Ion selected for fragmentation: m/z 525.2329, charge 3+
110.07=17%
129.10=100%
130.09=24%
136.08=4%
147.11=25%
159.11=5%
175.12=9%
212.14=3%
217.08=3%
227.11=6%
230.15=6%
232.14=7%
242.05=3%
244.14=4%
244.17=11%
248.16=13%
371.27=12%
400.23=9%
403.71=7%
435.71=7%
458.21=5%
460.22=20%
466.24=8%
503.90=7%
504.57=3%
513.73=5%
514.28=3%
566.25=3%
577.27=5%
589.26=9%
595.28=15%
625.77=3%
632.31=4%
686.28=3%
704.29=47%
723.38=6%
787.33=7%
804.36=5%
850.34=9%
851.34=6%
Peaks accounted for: y1 +K = 147.11, y2 +T = 248.16, y4 +SM = 466.24, y5 +E = 595.28, y6 +K = 723.38, y7^2 +M[+15.9949] = 435.71, b2 +SR = 244.14, b4 +TD = 460.22, b5 +E = 589.26, b6 +D = 704.29, y1-H2O = 129.10, y1-NH3 = 130.09, y2-H2O = 230.15, y5-H2O = 577.27, y7-CH4SO^2 = 403.71, b2-NH3 = 227.11, b6-H2O = 686.28, b7-CH4SO = 787.33, precursor-CH4SO^3 = 503.90, TD internal = 217.08
Proposed peptides:
#1 SRTDEDM[+15.9949]KESMTK [confident]
Mods: oxidation on M7
Molecular formula: C60H104N18O27S2
Precursor error: +0.6 ppm
Explained intensity: 72%
Cleavages seen: 9 of 12
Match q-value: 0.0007
Observed mass: 1572.677 Da
Order taken from the database: S1-R2, T3-D4, S10-M11

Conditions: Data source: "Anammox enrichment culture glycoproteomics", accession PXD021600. Organisms in this study: Candidatus Kuenenia stuttgartensis and Candidatus Brocadia sapporoensis. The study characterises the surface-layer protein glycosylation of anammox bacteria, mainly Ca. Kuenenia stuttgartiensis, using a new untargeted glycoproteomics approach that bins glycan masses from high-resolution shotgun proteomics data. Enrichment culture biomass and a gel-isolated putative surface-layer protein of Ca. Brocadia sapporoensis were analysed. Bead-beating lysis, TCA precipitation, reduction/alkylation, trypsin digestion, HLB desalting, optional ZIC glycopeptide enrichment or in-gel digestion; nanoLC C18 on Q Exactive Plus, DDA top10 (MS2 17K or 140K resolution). Recorded for this sample: material: enrichment culture biomass. Digested with trypsin. MS/MS fragmentation: HCD.